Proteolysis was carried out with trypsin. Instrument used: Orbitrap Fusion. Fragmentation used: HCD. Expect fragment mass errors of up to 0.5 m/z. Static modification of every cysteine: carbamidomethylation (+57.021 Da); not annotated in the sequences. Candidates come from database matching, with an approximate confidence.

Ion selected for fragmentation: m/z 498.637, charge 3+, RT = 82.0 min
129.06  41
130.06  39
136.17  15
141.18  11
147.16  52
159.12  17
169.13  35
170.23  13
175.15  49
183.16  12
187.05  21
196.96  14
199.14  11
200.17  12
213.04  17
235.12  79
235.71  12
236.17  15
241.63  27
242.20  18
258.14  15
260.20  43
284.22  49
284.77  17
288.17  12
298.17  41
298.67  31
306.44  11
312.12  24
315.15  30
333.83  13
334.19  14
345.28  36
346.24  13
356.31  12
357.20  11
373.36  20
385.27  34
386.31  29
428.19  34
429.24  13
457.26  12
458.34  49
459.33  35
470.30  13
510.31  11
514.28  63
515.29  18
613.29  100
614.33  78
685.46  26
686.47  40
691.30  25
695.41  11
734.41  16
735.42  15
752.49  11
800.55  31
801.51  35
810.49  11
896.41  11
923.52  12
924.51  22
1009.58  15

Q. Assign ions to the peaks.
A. y1-H2O at 129.06 | y1 at 147.16 | y2-H2O at 242.20 | y2 at 260.20 | b5²⁺ at 298.17 | y3-NH3 at 356.31 | y3 at 373.36 | b3 at 385.27 | y12²⁺ at 691.30 | y7 at 800.55

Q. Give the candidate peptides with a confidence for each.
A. IDRLPVGEQLILK (prob. 99%)

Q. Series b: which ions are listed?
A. b3 and b5.

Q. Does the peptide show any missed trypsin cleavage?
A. 1; cleavage was missed after R3.

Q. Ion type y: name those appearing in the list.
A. y1, y2, y3, y7 and y12.

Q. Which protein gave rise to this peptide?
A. Guanylate cyclase domain-containing protein (AB1Y20_020394, A0AB34JTH9), residues 987 to 999.